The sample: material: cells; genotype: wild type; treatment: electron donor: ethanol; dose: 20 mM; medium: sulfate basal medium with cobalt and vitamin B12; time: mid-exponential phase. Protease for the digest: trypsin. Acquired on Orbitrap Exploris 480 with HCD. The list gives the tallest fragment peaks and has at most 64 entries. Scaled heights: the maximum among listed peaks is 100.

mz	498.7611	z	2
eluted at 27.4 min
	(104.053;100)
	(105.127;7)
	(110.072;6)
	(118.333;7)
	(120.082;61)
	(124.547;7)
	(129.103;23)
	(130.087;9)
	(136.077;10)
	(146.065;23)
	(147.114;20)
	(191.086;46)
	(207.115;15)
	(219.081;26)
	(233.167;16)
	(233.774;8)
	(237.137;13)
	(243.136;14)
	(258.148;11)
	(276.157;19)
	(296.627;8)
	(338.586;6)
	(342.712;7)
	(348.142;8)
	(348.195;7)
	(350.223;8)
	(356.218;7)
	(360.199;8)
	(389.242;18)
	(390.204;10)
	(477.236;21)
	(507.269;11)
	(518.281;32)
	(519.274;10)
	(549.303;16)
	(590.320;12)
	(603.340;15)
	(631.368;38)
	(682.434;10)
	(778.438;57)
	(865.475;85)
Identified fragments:
mz,ion
147.11,y1
276.16,y2
389.24,y3
518.28,y4
631.37,y5
778.44,y6
865.48,y7
219.08,b2
129.10,y1-H2O
130.09,y1-NH3
258.15,y2-H2O
348.14,b3-H2O
191.09,a2
243.14,int. IE
348.20,int. SFI
356.22,int. IEI
390.20,int. FIE
477.24,int. SFIE
104.05,imm M
120.08,imm F
ID: MSFIEIEK, probability 99%
Formula: C45H73N9O14S; Theoretical neutral mass: 995.4998 Da; Error: +7.9 ppm; Share of listed intensity explained: 74%; Cleavages seen: 7 of 7; Precursor neutral mass: 995.508 Da; Residues whose order the peaks leave open: none